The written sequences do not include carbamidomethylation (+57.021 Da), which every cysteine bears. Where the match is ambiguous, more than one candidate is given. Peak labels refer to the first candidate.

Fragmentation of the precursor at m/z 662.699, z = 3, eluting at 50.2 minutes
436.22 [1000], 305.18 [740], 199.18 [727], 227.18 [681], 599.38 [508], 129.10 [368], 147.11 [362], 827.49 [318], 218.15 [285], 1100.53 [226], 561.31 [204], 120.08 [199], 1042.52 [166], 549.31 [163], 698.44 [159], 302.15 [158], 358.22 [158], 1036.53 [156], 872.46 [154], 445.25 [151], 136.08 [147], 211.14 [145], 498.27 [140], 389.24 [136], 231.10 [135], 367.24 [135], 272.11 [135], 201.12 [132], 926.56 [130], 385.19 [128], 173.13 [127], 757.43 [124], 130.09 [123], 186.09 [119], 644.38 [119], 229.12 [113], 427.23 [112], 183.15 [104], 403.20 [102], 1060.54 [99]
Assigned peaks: y1 +K (147.11) | y3 +IE (389.24) | y5 +PI (599.38) | y6 +V (698.44) | y7 +E (827.49) | y8 +V (926.56) | b5 (561.31) | b7 +PV (757.43) | b8 +D (872.46) | b10 +ST (1060.54) | y1-H2O (129.10) | y1-NH3 (130.09) | y10-NH3++ (549.31) | b10-H2O (1042.52)
Match: KTLM(ox)APVDSTVEVPIIEK - 99%
Elemental formula: C88H152N20O29S
Monoisotopic mass: 1985.0755 Da
Explained intensity: 32%
Bonds covered: 9 of 17
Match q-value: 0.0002
Residues whose order the peaks leave open: K1-A5, P6-V7, S9-T10, P14-I15, I16-E17

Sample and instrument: Protease for the digest: trypsin. Setup: Orbitrap Exploris 480, HCD.